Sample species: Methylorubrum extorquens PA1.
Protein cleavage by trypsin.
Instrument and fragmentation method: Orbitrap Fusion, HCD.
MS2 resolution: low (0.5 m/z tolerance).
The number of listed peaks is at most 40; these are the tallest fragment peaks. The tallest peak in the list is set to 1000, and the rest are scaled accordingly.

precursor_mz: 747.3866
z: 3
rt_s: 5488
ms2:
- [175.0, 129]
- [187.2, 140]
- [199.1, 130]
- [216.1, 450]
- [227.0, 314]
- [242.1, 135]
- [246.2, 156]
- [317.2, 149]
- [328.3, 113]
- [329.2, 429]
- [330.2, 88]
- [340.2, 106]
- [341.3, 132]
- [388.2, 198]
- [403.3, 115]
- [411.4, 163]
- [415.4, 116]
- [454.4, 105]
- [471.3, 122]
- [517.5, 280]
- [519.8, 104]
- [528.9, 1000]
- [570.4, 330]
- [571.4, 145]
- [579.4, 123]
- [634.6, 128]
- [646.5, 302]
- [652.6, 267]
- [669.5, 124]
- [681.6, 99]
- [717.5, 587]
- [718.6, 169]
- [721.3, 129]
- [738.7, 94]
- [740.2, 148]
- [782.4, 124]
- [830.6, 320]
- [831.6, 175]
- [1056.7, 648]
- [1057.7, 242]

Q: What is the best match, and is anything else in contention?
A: TNLVAAVIDGETPEIAEEAAAR 99%

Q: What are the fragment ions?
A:
y1+: 175.0
b2-NH3+: 199.1
b2+: 216.1
y2+: 246.2
y3+: 317.2
b3+: 329.2
y4+: 388.2
b4-NH3+: 411.4
y5+: 517.5
y10++: 528.9
b6+: 570.4
b6+ 13C: 571.4
y11++: 579.4
y6+: 646.5
b7+: 669.5
y7+: 717.5
y7+ 13C: 718.6
b8+: 782.4
y8+: 830.6
y8+ 13C: 831.6
y10+: 1056.7
y10+ 13C: 1057.7

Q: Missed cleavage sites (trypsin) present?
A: Zero.

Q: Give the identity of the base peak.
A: The peak at m/z 528.9 is assigned to y10++, which represents the last 10 residues (PEIAEEAAAR), charge 2+.

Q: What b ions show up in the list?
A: b2, b3, b6, b7 and b8.

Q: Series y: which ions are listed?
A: y1, y2, y3, y4, y5, y6, y7, y8, y10 and y11.